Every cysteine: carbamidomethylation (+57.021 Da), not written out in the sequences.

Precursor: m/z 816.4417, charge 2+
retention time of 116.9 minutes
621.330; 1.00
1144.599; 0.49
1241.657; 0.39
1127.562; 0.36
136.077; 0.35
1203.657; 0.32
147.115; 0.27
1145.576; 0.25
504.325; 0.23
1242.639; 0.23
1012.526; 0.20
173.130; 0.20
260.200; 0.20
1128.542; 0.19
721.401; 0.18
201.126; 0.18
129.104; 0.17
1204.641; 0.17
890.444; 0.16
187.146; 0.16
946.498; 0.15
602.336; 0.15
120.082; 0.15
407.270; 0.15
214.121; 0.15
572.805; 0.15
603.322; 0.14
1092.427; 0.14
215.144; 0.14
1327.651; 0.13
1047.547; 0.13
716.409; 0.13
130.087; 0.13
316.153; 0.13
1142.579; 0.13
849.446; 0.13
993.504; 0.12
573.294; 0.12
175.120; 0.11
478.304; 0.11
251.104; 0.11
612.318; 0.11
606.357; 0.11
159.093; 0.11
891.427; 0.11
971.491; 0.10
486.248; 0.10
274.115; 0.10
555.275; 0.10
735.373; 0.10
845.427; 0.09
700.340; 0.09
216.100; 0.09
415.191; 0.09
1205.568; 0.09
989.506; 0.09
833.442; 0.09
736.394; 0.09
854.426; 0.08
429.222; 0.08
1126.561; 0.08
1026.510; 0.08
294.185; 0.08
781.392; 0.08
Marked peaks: 147.115: y(1); 294.185: y(2); 407.270: y(3); 504.325: y(4); 1203.657: y(10); 602.336: y(10)++; 214.121: b(2); 1128.542: b(10); 129.104: y(1)-H2O; 130.087: y(1)-NH3; 700.340: internal PLCDLT; 120.082: imm(F)
Leading candidate: VNTNPLCDLTPIFK (prob. 99%)
Elemental formula: C73H118N18O22S | Theoretical neutral mass: 1630.8389 Da | Error: +18.4 ppm | Protein match: Nuclear pore complex protein Nup50 (NUP50, Q9UKX7) | Observed mass: 1630.869 Da | Peptide ends: one end was not made by the enzyme | Residues the ladder does not order: V1-N2, T3-N4, P5-T10

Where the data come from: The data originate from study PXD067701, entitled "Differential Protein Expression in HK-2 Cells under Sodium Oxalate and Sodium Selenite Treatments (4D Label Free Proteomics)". Sample from Homo sapiens. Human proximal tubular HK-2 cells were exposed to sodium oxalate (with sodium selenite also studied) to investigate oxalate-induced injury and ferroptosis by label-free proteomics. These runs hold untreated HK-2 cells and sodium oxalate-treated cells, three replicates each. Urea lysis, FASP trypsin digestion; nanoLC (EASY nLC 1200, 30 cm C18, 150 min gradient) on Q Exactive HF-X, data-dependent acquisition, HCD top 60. The sample: strain: HK-2; material: cells. The enzyme used for digestion was trypsin. Which fragmentation method? HCD.